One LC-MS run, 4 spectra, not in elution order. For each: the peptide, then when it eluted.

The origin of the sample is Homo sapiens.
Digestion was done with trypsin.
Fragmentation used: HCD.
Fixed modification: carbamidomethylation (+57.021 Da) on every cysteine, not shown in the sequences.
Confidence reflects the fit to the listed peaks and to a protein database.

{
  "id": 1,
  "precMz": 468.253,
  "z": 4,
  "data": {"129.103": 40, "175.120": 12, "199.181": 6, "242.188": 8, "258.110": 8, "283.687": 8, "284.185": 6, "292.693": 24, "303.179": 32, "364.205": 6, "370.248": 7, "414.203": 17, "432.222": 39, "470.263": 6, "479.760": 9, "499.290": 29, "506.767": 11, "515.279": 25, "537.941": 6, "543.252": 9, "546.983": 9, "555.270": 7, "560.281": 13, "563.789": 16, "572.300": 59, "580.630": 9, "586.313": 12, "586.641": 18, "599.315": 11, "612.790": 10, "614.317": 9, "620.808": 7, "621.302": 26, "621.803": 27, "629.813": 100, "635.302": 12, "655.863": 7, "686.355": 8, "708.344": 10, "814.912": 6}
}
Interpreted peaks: {"y1": 175.12, "y2": 303.18, "y3": 432.22, "y4": 560.28, "y7++": 479.76, "y8++": 515.28, "y9++": 572.30, "y10++": 629.81, "y11++": 686.36, "y13++": 814.91, "b2": 242.19, "b3": 370.25, "b4": 499.29, "b6++": 364.21, "b10++": 599.32, "b11++": 655.86, "y4-NH3": 543.25, "y8-NH3++": 506.77, "y9-NH3++": 563.79, "y10-H2O++": 620.81, "y10-NH3++": 621.30, "QE internal": 258.11, "IDNA internal": 414.20, "y10-NH3++ M+1": 621.80}
What it could be:
* LKQEIDNARELQEQR (prob. 99%)
Eluted at 32.7 min

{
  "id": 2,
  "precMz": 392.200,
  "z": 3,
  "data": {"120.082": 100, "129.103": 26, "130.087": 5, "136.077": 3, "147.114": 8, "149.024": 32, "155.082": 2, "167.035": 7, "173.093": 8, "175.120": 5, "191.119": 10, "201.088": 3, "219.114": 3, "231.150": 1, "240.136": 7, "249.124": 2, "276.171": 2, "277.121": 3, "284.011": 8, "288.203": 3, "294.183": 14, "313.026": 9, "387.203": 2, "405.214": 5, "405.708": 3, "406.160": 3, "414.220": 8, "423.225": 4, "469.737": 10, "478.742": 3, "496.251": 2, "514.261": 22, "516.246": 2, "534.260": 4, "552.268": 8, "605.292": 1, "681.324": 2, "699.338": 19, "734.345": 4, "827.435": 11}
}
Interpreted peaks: {"y1": 147.11, "y2": 294.18, "y3": 423.23, "y4": 552.27, "y5": 699.34, "y6": 827.44, "y6++": 414.22, "y7++": 478.74, "y8++": 514.26, "b2": 219.11, "y1-H2O": 129.10, "y1-NH3": 130.09, "y2-H2O": 276.17, "y3-H2O": 405.21, "y4-H2O": 534.26, "y5-H2O": 681.32, "y6-NH3++": 405.71, "y7-H2O++": 469.74, "a2": 191.12, "AE-CO internal": 173.09, "AE internal": 201.09, "FQ(+0.98)-CO internal": 249.12, "FQ(+0.98) internal": 277.12, "FQ(+0.98)E internal": 406.16, "imm F": 120.08}
What it could be:
* FAEKFQ(+0.98)EFK (prob. 99%)
Eluted at 40.5 min

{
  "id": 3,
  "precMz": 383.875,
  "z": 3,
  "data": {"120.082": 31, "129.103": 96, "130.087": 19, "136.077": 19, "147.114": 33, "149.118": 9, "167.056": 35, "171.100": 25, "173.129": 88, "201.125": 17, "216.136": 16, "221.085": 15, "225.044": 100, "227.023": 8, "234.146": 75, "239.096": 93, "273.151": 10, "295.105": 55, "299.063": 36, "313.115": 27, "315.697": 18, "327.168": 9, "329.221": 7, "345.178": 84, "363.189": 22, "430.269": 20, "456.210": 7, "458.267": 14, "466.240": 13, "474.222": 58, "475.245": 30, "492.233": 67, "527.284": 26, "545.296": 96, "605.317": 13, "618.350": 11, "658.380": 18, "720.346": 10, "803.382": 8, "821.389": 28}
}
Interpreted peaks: {"y1": 147.11, "y2": 234.15, "y3": 363.19, "y4": 492.23, "y5": 605.32, "y6": 720.35, "y7": 821.39, "y8++": 475.25, "b2": 201.13, "b3": 329.22, "b4": 430.27, "b5": 545.30, "b5++": 273.15, "b6": 658.38, "y1-H2O": 129.10, "y1-NH3": 130.09, "y2-H2O": 216.14, "y3-H2O": 345.18, "y4-H2O": 474.22, "y7-H2O": 803.38, "y8-H2O++": 466.24, "b5-H2O": 527.28, "a2": 173.13, "LKTD internal": 458.27}
What it could be:
* SLKTDIEESK (prob. 99%)
Eluted at 32.7 min

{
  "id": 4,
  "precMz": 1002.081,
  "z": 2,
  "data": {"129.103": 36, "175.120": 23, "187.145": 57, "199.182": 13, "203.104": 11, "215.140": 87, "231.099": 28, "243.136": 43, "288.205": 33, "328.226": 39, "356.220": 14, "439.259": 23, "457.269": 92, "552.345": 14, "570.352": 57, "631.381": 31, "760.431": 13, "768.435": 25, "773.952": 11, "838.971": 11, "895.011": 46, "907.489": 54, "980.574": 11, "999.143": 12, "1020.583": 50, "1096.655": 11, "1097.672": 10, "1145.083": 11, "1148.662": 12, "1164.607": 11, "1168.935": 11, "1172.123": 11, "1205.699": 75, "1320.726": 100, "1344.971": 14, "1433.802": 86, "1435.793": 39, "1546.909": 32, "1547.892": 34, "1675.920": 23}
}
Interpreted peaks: {"y1": 175.12, "y2": 288.21, "y5": 631.38, "y6": 760.43, "y7": 907.49, "y8": 1020.58, "y9": 1148.66, "y10": 1205.70, "y11": 1320.73, "y12": 1433.80, "y13": 1546.91, "y13++": 773.95, "y14": 1675.92, "y15++": 895.01, "b2": 215.14, "b3": 328.23, "b4": 457.27, "b5": 570.35, "b10": 1096.66, "b4-H2O": 439.26, "b5-H2O": 552.35, "a2": 187.15, "TE-CO internal": 203.10, "TE internal": 231.10, "LE internal": 243.14, "LLE internal": 356.22}
What it could be:
* TLLEILDGKIFELTELR (prob. 99%)
Eluted at 64.0 min